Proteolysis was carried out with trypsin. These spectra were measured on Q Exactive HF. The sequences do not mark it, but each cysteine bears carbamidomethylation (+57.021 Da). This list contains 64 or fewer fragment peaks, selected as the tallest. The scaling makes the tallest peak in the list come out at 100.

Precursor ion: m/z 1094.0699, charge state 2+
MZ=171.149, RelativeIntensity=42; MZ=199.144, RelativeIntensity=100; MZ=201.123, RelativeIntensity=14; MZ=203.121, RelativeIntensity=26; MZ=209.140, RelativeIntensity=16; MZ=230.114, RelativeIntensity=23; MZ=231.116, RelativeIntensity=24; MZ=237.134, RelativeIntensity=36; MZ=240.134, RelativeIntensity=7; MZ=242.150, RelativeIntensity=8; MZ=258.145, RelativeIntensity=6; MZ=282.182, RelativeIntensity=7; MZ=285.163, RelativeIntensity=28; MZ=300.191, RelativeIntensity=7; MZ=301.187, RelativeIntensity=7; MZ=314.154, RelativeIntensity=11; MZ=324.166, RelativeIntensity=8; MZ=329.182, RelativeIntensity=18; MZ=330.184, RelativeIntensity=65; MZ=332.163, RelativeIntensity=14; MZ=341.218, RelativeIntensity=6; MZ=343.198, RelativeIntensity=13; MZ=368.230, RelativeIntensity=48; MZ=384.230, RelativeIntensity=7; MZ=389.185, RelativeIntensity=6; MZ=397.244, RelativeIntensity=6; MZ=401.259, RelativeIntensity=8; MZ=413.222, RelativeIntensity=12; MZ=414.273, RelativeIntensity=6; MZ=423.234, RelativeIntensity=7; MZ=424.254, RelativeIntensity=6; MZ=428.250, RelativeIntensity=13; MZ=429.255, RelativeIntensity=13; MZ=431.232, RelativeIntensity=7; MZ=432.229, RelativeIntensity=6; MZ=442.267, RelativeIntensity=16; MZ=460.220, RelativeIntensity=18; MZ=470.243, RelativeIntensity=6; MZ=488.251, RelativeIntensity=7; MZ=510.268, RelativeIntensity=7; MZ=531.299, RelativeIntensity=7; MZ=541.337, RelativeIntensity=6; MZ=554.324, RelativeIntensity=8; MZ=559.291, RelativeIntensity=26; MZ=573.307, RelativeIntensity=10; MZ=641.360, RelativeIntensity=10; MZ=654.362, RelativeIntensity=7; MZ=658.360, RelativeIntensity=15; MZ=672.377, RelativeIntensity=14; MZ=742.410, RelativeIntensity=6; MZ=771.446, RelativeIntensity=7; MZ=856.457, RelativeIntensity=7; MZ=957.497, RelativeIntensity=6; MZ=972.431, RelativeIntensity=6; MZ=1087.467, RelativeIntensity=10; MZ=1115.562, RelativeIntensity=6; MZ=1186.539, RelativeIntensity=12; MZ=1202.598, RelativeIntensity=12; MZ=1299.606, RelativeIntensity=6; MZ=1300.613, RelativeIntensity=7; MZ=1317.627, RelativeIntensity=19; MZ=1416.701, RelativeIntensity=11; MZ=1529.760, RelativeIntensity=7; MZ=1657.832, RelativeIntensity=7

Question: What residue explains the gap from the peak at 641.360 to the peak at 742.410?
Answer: Measured gap 101.050 versus residue mass 101.048: a match to threonine (T).

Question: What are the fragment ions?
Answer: [(368.230, "y3 +HVL"), (554.324, "y5 +SV"), (641.360, "y6 +S"), (742.410, "y7 +T"), (856.457, "y8 +N"), (957.497, "y9 +T"), (1115.562, "y11 +GT"), (1202.598, "y12 +S"), (1317.627, "y13 +D"), (1416.701, "y14 +V"), (1529.760, "y15 +L"), (1657.832, "y17 +GA"), (199.144, "b2 +VV"), (330.184, "b3 +M"), (429.255, "b4 +V"), (658.360, "b7 +TGA"), (771.446, "b8 +L"), (1299.606, "y13-H2O"), (1300.613, "y13-NH3"), (171.149, "a2"), (401.259, "a4"), (201.123, "internal VT"), (203.121, "internal VM-CO"), (209.140, "internal VH-CO"), (230.114, "internal TGA"), (231.116, "internal VM"), (237.134, "internal VH"), (240.134, "internal VTG-H2O"), (242.150, "internal GAL"), (258.145, "internal VTG"), (314.154, "internal MVT-H2O"), (324.166, "internal SVH"), (329.182, "internal VTGA"), (332.163, "internal MVT"), (341.218, "internal GALV"), (343.198, "internal TGAL"), (389.185, "internal MVTG"), (423.234, "internal SVHV"), (431.232, "internal VMVT")]

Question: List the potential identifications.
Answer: VVMVTGALVDSGTTNTSSVHVL
P(correct): 99%

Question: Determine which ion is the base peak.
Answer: Ion: b2. m/z: 199.144. Corresponds to the first 2 residues (VV), charge 1+.

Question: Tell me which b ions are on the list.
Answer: b2, b3, b4, b7 and b8.